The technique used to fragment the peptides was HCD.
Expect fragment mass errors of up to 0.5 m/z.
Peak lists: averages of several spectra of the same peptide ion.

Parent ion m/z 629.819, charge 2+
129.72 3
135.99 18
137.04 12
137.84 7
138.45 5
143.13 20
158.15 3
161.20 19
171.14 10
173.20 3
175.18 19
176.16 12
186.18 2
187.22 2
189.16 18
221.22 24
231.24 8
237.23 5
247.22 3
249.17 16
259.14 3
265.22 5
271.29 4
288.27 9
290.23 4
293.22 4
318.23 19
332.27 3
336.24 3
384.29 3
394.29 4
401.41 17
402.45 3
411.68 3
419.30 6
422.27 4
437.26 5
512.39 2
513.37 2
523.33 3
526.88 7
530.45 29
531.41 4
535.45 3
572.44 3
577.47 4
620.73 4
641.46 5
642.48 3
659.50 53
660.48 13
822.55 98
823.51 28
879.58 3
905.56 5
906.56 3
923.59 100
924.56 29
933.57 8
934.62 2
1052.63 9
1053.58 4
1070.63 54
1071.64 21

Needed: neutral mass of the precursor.
It is 1257.623 Da, since (m/z − 1.00728) × 2 gives that value.

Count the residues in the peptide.
10 residues in total.

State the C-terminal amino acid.
The residue is arginine (R).

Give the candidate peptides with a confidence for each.
STFTYEELLR, 99%

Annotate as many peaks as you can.
| m/z | ion |
|---|---|
| 923.59 | y7 |
| 822.55 | y6 |
| 1070.63 | y8 |
| 659.50 | y5 |
| 530.45 | y4 |
| 924.56 | y7 iso1 |
| 823.51 | y6 iso1 |
| 1071.64 | y8 iso1 |
| 175.18 | y1 |
| 318.23 | b3-H2O |
| 161.20 | a2 |
| 189.16 | b2 |
| 401.41 | y3 |
| 660.48 | y5 iso1 |
| 171.14 | b2-H2O |
| 1052.63 | y8-H2O |
| 288.27 | y2 |
| 419.30 | b4-H2O |
| 905.56 | y7-H2O |
| 641.46 | y5-H2O |
| 437.26 | b4 |
| 531.41 | y4 iso1 |
| 271.29 | y2-NH3 |
| 158.15 | y1-NH3 |
| 402.45 | y3 iso1 |
| 384.29 | y3-NH3 |
| 336.24 | b3 |
| 513.37 | y4-NH3 |
| 512.39 | y4-H2O |

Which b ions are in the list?
b2, b3 and b4.